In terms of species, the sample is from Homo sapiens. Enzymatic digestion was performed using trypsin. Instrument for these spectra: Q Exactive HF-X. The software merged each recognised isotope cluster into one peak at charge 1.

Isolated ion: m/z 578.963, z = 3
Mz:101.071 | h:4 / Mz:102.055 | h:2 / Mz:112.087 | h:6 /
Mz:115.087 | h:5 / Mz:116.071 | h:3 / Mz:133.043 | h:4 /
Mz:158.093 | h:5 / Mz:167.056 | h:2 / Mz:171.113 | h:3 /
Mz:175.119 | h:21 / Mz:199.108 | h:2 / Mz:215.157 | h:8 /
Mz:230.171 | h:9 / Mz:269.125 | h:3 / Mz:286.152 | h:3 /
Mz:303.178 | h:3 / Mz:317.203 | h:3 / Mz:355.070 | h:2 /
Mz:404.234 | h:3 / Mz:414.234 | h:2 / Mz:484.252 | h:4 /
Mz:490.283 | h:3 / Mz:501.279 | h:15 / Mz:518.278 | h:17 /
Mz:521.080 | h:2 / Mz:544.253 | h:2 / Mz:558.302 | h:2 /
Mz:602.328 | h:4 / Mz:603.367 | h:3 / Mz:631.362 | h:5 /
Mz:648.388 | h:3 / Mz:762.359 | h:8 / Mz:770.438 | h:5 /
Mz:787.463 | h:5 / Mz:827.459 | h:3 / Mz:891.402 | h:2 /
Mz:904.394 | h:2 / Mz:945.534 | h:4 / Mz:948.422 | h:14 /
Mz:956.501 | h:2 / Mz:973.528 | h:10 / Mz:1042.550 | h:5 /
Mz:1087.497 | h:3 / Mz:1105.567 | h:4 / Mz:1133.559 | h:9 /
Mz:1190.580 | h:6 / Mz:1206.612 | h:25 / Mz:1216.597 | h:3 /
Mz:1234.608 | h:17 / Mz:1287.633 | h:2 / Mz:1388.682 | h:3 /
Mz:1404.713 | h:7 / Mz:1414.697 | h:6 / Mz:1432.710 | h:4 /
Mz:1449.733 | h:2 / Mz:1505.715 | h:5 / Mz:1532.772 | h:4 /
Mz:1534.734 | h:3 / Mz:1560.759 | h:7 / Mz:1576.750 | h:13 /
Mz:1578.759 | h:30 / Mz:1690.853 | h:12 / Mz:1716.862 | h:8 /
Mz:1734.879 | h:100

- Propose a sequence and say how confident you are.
  (tmt)-SSNLRGEC(cam)TPTQR
Confidence: very high, 99%

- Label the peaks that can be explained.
  y1 at 175.119, y2 at 303.178, y4 at 501.279, y5 at 602.328, y6 at 762.359, y7 at 891.402, y8 at 948.422, b1 at 317.203, b2 at 404.234, b3 at 518.278, b4 at 631.362, b5 at 787.463, b7 at 973.528, b8 at 1133.559, b9 at 1234.608, b11 at 1432.710, b12 at 1560.759, y1-NH3 at 158.093, y2-NH3 at 286.152, y4-NH3 at 484.252, y9-NH3 at 1087.497, y9-NH3^2+ at 544.253, b5-NH3 at 770.438, b6-NH3 at 827.459, b6-NH3^2+ at 414.234, b7-NH3 at 956.501, b9-H2O at 1216.597, b11-H2O at 1414.697, a3 at 490.283, a4 at 603.367, a7 at 945.534, a8 at 1105.567, a9 at 1206.612, a11 at 1404.713, a12 at 1532.772, prec at 1734.879, imm Q at 101.071, imm E at 102.055, imm R-NH3 at 112.087, imm C(cam) at 133.043, tag ion at 230.171

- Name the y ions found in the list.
  y1, y2, y4, y5, y6, y7 and y8.

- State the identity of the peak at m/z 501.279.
  The annotation at m/z 501.279 is y4, which stands for the last 4 residues (PTQR), charge 1+.